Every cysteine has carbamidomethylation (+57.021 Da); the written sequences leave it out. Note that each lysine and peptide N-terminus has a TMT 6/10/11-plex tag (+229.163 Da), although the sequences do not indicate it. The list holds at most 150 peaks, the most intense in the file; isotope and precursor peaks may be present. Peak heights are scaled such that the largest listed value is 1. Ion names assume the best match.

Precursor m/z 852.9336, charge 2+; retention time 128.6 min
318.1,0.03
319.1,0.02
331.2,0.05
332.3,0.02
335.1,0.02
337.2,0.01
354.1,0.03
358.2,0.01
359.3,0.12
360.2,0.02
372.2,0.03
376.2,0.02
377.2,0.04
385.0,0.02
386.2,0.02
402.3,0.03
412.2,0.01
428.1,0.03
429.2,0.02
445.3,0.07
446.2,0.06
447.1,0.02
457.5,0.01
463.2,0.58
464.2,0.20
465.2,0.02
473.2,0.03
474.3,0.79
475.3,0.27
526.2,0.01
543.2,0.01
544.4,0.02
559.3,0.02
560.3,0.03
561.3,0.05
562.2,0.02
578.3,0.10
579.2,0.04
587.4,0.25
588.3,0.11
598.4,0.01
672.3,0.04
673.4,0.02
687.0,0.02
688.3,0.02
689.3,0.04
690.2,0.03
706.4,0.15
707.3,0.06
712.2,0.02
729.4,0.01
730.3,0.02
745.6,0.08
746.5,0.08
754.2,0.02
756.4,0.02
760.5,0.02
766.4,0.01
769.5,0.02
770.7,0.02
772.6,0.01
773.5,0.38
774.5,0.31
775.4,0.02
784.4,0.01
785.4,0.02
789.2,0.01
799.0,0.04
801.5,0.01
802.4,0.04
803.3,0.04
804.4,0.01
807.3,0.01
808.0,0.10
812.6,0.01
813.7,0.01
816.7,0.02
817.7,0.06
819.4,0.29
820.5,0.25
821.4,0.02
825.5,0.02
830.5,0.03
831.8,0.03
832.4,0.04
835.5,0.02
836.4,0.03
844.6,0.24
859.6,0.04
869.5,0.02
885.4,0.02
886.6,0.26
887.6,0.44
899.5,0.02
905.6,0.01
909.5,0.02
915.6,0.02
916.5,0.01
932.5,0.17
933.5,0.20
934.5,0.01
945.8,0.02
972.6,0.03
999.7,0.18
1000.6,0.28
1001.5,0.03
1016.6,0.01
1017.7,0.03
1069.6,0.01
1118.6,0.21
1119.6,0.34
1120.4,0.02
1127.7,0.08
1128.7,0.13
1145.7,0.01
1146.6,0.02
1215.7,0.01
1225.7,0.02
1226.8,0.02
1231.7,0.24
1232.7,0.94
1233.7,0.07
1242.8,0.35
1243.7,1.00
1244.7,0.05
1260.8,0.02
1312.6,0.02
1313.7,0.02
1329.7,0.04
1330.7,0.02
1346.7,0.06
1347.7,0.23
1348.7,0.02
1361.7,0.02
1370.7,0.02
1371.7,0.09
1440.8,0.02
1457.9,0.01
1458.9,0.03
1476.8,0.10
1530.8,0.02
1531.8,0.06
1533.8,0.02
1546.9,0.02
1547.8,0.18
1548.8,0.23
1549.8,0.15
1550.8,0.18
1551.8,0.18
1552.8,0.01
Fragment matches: 335.1 is y2; 463.2 is y3; 578.3 is y4; 706.4 is y5; 819.4 is y6; 932.5 is y7; 1118.6 is y8; 1231.7 is y9; 1346.7 is y10; 359.3 is b1; 474.3 is b2; 587.4 is b3; 773.5 is b4; 886.6 is b5; 999.7 is b6; 1127.7 is b7; 1242.8 is b8; 1530.8 is b10; 318.1 is y2-17; 445.3 is y3-18; 560.3 is y4-18; 561.3 is y4-17; 689.3 is y5-17; 802.4 is y6-17; 1329.7 is y10-17; 1225.7 is b8-17; 331.2 is a1; 559.3 is a3; 745.6 is a4; 360.2 is b1 isotope; 464.2 is y3 isotope; 475.3 is b2 isotope; 562.2 is y4-17 isotope; 579.2 is y4 isotope; 588.3 is b3 isotope; 707.3 is y5 isotope; 1226.8 is b8-17 isotope; 1330.7 is y10-17 isotope
Sequences that fit:
* EDLWILQDQCR [99%]
Bonds covered: 10 of 10 | Species: Homo sapiens | Observed mass: 1703.853 Da

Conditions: Source organism: Homo sapiens. Recorded for this sample: run type: fraction series; strain: Jurkat; material: cells; health: T-cell acute lymphoblastic leukemia cell line; time: 4 hours; tmt channels: vehicle (DMSO) x3, ALV1 1 µM, ALV2 1 µM; fraction: 11. Proteolysis: trypsin. Mass spectrometer Orbitrap Fusion Lumos, fragmentation CID. Fragment tolerance: 0.5 m/z.